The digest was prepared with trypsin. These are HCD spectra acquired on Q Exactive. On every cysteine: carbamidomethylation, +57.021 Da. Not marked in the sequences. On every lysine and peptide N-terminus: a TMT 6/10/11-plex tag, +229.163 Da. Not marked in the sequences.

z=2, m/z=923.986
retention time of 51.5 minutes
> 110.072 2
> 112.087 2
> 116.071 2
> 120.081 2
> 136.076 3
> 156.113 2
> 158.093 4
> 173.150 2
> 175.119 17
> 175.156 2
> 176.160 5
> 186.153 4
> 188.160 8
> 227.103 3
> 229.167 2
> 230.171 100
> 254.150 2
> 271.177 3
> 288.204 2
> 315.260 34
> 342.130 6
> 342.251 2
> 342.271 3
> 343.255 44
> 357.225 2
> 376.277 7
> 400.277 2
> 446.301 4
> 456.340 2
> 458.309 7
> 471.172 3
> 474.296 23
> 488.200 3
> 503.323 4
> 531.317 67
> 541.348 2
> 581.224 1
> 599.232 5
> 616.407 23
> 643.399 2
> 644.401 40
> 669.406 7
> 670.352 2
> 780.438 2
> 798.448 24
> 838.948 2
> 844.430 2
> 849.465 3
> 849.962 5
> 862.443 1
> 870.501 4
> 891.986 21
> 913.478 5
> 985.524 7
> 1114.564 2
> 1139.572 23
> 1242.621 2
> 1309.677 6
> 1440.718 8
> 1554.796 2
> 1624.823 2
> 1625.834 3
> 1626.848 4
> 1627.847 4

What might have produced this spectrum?
IMGIPEDEQM[Oxidation]GLLR
Reliability: 99%

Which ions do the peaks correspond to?
intact tag: 230.17
b3: 531.32
b1: 343.26
b4: 644.40
a1: 315.26
y7-CH4SO: 798.45
y10-CH4SO: 1139.57
b2: 474.30
a4: 616.41
p-CH4SO²⁺: 891.99
y1: 175.12
y13-CH4SO: 1440.72
y6-CH4SO: 669.41
b7: 985.52
y4: 458.31
y12-CH4SO: 1309.68
int PED: 342.13
y8-CH4SO: 913.48
int PEDEQ: 599.23
a2: 446.30
y1-NH3: 158.09
b6: 870.50
a3: 503.32
y2-NH3: 271.18
int PEDE: 471.17
int PE: 227.10
y2: 288.20
y7-H2O: 844.43
y5-CH4SO: 541.35
b8: 1114.56
b9: 1242.62
immonium R-NH3: 112.09
y7: 862.44

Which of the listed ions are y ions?
y1, y2, y4 and y7.

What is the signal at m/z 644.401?
m/z 644.401 is due to b4, that is, the first 4 residues (IMGI), charge 1+.